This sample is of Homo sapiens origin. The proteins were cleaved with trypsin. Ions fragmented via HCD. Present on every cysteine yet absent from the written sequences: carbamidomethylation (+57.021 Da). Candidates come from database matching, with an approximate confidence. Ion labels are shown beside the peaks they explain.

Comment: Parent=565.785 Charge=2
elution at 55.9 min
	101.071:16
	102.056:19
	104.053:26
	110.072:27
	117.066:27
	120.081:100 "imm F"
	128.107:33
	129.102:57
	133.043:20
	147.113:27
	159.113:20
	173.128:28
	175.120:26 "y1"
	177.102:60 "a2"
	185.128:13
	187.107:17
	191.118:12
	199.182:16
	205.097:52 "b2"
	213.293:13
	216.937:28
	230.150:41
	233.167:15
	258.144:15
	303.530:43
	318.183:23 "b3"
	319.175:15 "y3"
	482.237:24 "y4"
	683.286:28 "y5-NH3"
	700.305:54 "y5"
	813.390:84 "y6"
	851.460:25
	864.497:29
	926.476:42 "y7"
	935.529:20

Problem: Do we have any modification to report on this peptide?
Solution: Affirmative: dioxidation on W5.

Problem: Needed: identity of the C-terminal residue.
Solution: R, arginine.

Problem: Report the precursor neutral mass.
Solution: 1129.555 Da, from (m/z − 1.00728) × 2.

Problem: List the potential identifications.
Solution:
- GFLLW[+31.9898]YSGR | 90%